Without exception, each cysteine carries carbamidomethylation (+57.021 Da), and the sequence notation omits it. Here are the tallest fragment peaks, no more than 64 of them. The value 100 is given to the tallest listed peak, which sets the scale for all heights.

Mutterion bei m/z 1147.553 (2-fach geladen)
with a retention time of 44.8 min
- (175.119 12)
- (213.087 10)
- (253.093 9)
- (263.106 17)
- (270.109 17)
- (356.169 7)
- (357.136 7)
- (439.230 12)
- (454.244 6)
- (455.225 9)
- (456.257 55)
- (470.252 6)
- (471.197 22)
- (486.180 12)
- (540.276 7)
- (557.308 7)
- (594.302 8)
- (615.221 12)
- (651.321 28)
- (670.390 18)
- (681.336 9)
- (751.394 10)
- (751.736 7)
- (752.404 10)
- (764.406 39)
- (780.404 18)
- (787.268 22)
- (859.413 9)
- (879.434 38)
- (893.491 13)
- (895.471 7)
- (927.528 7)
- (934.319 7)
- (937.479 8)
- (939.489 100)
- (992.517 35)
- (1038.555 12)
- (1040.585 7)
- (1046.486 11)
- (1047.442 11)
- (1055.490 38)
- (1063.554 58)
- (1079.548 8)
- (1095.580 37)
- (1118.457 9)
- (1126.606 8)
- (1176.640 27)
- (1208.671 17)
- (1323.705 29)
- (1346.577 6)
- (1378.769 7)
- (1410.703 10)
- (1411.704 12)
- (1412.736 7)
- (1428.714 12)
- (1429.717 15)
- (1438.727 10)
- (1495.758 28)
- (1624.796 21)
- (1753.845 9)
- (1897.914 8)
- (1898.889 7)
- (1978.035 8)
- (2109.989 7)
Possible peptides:
- AIPDGSEEGDFLALDLGGTNFR: 99%
Intensity explained: 41% | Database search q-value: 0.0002
Peak identities: y10 = 1063.554, y7 = 764.406, y8 = 879.434, y20++ = 1055.490, y9 = 992.517, y12 = 1323.705, y14 = 1495.758, y6 = 651.321, y11 = 1176.640, y15 = 1624.796, int PDG = 270.109, y1 = 175.119, int PDGSE = 486.180, y20-H2O++ = 1046.486, y13 = 1438.727, b11 = 1118.457, y16 = 1753.845, y5 = 594.302, y20 = 2109.989

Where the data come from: Species of origin: Pocillopora acuta. Sample conditions: material: whole larvae (pool of 10); time: planula larva. The proteins had been digested by trypsin. Instrument used: Q Exactive HF. Fragmentation used: HCD.